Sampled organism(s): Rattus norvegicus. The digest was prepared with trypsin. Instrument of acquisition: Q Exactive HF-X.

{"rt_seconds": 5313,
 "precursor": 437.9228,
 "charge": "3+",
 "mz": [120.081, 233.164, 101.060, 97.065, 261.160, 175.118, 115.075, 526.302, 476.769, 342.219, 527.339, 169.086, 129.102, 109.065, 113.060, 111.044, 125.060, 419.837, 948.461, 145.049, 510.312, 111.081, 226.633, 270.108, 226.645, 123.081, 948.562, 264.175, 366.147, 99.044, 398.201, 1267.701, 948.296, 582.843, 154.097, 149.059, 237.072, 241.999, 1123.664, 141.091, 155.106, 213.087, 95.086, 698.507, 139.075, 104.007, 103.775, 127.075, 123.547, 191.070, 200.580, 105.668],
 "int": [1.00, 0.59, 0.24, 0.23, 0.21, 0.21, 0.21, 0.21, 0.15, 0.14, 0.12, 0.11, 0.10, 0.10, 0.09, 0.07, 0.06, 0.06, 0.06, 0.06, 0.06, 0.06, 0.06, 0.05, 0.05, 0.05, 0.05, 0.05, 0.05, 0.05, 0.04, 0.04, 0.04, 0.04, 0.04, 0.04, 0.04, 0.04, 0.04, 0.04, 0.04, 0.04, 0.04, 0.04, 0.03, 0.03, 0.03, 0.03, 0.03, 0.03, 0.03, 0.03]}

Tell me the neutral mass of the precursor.
1310.747 Da, the result of (m/z minus 1.00728) times 3.

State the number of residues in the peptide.
The peptide is 12 residues long.

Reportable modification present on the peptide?
No, none to report.

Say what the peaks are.
120.08 = Imm-F, 233.16 = a2, 261.16 = b2, 175.12 = y1, 526.30 = y10^2, 476.77 = y9^2, 342.22 = y6^2, 527.34 = y4, 510.31 = y4-17, 270.11 = GPD internal, 264.18 = y4^2, 582.84 = y11^2, 213.09 = PD internal

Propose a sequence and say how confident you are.
FLVGPDGVPVRR
Reliability: 0.99

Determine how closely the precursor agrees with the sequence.
The error is +0.5 ppm relative to the theoretical m/z of 437.9226.

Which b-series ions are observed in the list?
b2.

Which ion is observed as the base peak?
m/z 120.081 is due to Imm-F, that is, the immonium ion of phenylalanine.

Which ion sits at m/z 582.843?
Peak at m/z 582.843, assigned y11^2: the last 11 residues (LVGPDGVPVRR), charge 2+.